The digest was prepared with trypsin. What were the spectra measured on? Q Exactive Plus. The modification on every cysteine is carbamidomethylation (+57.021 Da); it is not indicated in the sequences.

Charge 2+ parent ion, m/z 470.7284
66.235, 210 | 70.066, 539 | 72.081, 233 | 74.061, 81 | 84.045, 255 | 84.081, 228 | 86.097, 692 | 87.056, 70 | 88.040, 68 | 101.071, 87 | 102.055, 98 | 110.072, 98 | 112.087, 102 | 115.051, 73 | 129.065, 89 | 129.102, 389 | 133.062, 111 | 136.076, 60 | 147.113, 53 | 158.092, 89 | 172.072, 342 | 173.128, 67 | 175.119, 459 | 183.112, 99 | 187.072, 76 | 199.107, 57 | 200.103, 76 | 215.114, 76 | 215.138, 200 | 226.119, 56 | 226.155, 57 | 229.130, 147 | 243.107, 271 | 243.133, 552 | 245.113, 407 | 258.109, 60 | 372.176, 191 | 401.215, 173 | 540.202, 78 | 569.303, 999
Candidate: [Carbamyl]-AGAEPAPER
ID confidence: 0.80
Other possibilities: none found
Observed mass: 939.442 Da
Matched peaks: 175.12 y1, 401.22 y3, 569.30 y5, 115.05 b1, 172.07 b2, 243.11 b3, 158.09 y1-17, 87.06 a1, 215.11 a3, 258.11 internal GAE, 70.07 P immonium, 84.05 E-18 immonium, 102.06 E immonium, 112.09 R-17 immonium